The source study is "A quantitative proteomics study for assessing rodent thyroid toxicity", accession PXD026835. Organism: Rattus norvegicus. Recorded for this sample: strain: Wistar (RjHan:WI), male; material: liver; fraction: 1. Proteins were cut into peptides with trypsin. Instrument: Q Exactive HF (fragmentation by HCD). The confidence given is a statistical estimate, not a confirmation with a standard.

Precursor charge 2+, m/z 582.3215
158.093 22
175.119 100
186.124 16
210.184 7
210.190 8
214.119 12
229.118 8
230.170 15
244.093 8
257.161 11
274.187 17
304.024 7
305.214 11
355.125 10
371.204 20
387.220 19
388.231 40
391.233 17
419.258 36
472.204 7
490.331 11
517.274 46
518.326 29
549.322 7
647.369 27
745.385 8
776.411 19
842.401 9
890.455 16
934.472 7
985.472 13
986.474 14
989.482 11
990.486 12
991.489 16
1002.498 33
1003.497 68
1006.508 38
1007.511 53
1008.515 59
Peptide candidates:
* (tmtpro)-NVEENVR: confident, 99%
PTMs: a TMTpro tag on the N-terminus | Elemental formula: C42[13C]7H83N13[15N]2O17 | Precursor mass error: +1.5 ppm | Matched intensity: 52% | Bonds covered: 6 of 6 | Order not shown by the fragments: none
Peaks accounted for: 158.093 y(1)-NH3, 175.119 y(1), 186.124 NV-CO internal, 214.119 NV internal, 229.118 VE internal, 244.093 EN internal, 257.161 y(2)-NH3, 274.187 y(2), 305.214 whole tag, 371.204 y(3)-NH3, 388.231 y(3), 419.258 b(1), 472.204 VEEN internal, 490.331 a(2), 517.274 y(4), 518.326 b(2), 647.369 b(3), 745.385 y(6), 776.411 b(4), 890.455 b(5)